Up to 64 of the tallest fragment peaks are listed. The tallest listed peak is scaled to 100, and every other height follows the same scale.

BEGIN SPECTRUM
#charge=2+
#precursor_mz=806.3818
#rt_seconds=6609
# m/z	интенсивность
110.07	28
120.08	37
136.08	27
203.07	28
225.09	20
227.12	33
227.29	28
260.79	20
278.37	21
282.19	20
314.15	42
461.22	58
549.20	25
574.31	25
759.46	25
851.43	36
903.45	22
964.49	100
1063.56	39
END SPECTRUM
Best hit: SDMNTVLNYIFSHA, 90%
PTMs: none
Monoisotopic mass: 1610.7399 Da
Explained intensity: 75%
Taxon: Homo sapiens
Measured neutral mass: 1610.749 Da
Peptide ends: one end was not made by the enzyme
Annotation:
| m/z | ion |
|---|---|
| 110.07 | immonium H |
| 120.08 | immonium F |
| 136.08 | immonium Y |
| 203.07 | b2 |
| 227.12 | y2 |
| 314.15 | y3 |
| 461.22 | y4 |
| 549.20 | b5 |
| 574.31 | y5 |
| 851.43 | y7 |
| 964.49 | y8 |
| 1063.56 | y9 |

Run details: The sample was taken from Homo sapiens. Sample conditions: material: RNA pull-down eluate; treatment: bait: biotinylated antisense HILPS RNA (control). Proteins were subjected to digestion with trypsin. Data were collected with HCD fragmentation on Q Exactive.